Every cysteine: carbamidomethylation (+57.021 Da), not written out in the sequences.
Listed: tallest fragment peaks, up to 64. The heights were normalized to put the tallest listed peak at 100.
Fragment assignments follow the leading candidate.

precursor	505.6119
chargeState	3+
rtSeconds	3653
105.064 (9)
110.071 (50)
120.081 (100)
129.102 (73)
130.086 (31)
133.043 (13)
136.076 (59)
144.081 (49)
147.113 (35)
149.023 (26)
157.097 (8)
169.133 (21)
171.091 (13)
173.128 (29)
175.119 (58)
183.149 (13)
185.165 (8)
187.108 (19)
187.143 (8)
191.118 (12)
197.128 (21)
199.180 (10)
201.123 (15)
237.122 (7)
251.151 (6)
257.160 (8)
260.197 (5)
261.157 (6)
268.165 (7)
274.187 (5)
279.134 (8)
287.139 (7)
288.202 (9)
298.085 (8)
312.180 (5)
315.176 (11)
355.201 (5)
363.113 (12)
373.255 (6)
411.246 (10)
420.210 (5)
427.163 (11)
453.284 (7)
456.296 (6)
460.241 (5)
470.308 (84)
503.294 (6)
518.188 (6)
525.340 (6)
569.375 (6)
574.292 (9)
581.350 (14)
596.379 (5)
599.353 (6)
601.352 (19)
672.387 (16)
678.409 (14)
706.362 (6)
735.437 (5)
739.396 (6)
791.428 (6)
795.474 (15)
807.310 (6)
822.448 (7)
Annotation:
ion	m/z
y1	175.119
y2	274.187
y3	373.255
y4	470.308
y5	601.352
y6	672.387
b2	201.123
b5	525.340
b6	596.379
y2-NH3	257.160
y4-NH3	453.284
a2	173.128
internal PVA	268.165
internal CAM	363.113
imm. C(cam)	133.043
Ranked matches:
1) SLKPVASCAMPVVR - 99%
Modified residues: only the fixed ones; Formula: C65H115N19O18S2; Theoretical neutral mass: 1513.8109 Da; Precursor error: +2.0 ppm; Matched intensity: 27%; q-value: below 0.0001; From protein: NADH-ubiquinone oxidoreductase 75 kDa subunit, mitochondrial (A0A3Q0KEP5); Species: Schistosoma mansoni; Precursor neutral mass: 1513.814 Da; Order not shown by the fragments: S1-L2, K3-V5, S7-C8

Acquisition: Taxon: Schistosoma mansoni. Experimental condition: material: male head; time: adult, 45 days after mouse infection; sex: male. Digestion: trypsin.